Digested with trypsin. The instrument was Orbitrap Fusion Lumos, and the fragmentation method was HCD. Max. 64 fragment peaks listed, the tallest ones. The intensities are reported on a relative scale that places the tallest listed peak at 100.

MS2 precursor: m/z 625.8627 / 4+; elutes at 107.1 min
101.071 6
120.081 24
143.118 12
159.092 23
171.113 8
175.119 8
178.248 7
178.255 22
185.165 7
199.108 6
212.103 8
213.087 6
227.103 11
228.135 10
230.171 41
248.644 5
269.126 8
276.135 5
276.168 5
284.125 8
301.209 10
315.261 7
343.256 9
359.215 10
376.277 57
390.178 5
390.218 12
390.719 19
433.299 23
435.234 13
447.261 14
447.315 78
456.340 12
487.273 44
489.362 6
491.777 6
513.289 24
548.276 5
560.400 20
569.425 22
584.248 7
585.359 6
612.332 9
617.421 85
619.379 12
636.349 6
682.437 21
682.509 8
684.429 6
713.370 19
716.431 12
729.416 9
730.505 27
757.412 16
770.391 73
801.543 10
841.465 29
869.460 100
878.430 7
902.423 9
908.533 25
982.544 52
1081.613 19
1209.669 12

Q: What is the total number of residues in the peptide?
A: Its length is 20 residues.

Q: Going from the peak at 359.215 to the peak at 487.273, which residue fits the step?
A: The match is glutamine (Q): gap 128.058, residue mass 128.059.

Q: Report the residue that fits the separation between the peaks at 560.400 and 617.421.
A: The spacing comes out at 57.021. That corresponds to glycine (G), residue mass 57.021.

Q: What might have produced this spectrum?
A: [TMT6plex]-EQPEGVIVQFGGQTAIGLAK[TMT6plex]
Match probability: 99%
Other possibilities: n/a

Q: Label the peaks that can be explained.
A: [(376.28, "y_1"), (447.32, "y_2"), (560.40, "y_3"), (617.42, "y_4"), (730.51, "y_5"), (801.54, "y_6"), (359.22, "b_1"), (487.27, "b_2"), (713.37, "b_4"), (770.39, "b_5"), (869.46, "b_6"), (982.54, "b_7"), (1081.61, "b_8"), (1209.67, "b_9"), (841.47, "a_6"), (143.12, "int IG-CO"), (171.11, "int IG"), (199.11, "int PE-CO"), (227.10, "int PE"), (228.14, "int VQ"), (276.14, "int QF"), (284.13, "int PEG"), (390.18, "int QFGG"), (101.07, "Q immonium"), (120.08, "F immonium"), (230.17, "tag ion")]